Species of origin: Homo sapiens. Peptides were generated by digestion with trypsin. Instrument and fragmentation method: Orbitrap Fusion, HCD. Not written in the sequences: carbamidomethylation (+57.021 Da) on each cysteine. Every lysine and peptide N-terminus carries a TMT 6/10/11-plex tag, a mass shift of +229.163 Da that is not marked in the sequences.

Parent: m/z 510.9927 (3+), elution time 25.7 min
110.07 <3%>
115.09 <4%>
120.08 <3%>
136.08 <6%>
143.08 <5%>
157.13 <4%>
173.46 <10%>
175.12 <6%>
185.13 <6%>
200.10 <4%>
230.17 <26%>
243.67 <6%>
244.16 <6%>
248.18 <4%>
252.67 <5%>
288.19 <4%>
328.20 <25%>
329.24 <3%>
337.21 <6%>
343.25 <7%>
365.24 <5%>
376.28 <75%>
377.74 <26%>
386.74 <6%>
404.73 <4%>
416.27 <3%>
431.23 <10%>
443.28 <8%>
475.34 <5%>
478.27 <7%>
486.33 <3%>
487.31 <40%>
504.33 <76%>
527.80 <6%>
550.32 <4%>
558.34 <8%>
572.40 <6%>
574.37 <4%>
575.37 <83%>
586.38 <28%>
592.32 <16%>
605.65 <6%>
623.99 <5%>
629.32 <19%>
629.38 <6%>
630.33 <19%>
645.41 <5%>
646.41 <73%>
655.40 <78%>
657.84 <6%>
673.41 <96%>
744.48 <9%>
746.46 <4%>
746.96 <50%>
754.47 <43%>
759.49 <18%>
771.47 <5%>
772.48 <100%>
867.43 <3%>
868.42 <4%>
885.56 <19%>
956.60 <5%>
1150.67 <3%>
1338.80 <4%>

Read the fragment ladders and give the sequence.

Precursor (3+) at m/z 510.9927: neutral mass 1529.956 Da.

Stepping through the y ions from the C-terminus, beginning from water plus a proton (19.018):
y1 376.28: +357.26 = K(+229.16)
y2 504.33: +128.05 = Q
y3 575.37: +71.04 = A
y4 646.41: +71.04 = A
y5 759.49: +113.08 = L/I
Last y -> MH+ (whole peptide): 771.47 = an unresolved gap

b series, reading in from the N-terminus, initial value a proton (1.007):
b1 329.24: +328.23 = V with the terminal +229.16
b2 416.27: +87.03 = S
b3 487.31: +71.04 = A
b4 586.38: +99.07 = V
b5 673.41: +87.03 = S
b6 772.48: +99.07 = V
b7 885.56: +113.08 = L/I
b8 956.60: +71.04 = A
Mass difference, last b ion to MH+ minus H2O: 556.35 = an unresolved gap

VSAVSVLAAQK is the matched peptide, and its calculated mass is 1529.955 Da. Caveat: nothing in these steps tells L from I.

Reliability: 0.99
Assignments: internal-AA-CO 115.09, internal-AA 143.08, internal-LA-CO 157.13, internal-LA 185.13, internal-AQ 200.10, intact tag 230.17, y2-NH3^2 244.16, y2^2 252.67, y3^2 288.19, b1 329.24, y1 376.28, b2 416.27, b3 487.31, y2 504.33, y3 575.37, b4 586.38, y4-NH3 629.38, a5 645.41, y4 646.41, b5-H2O 655.40, b5 673.41, a6 744.48, b6-H2O 754.47, y5 759.49, b6 772.48, b7 885.56, b8 956.60